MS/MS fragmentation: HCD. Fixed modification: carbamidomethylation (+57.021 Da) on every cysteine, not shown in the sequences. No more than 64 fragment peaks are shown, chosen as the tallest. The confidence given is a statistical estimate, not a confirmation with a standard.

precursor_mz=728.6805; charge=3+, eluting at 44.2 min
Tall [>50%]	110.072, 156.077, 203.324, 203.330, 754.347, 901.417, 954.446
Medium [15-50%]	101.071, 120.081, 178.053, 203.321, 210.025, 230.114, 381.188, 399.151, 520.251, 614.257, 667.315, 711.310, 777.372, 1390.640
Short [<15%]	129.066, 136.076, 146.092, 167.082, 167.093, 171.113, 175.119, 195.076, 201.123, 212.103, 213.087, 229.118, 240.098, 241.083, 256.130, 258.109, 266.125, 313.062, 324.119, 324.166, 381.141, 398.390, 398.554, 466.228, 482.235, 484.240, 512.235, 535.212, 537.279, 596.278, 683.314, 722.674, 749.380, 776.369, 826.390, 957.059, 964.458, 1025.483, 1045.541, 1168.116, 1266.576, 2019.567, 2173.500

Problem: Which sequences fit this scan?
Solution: QETGIAGHPTYQFSANTGPAH (confidence 0.99)

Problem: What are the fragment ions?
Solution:
101.071 → a1
110.072 → immonium H
120.081 → immonium F
129.066 → AG internal
136.076 → immonium Y
156.077 → y1
171.113 → GI internal
230.114 → a2
240.098 → b2-H2O
241.083 → b2-NH3
256.130 → TGP internal
258.109 → b2
266.125 → AGH internal
324.166 → y3
381.188 → y4
399.151 → b4-NH3
482.235 → y5
512.235 → b5-NH3
596.278 → y6
667.315 → y7
722.674 → p-H2O^3
754.347 → y8
776.369 → b8-H2O
901.417 → y9
1266.576 → b12-NH3
1390.640 → y13

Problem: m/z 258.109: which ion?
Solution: The ion b2 gives the peak at m/z 258.109; it corresponds to the first 2 residues (QE), charge 1+.

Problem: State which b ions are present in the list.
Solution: b2.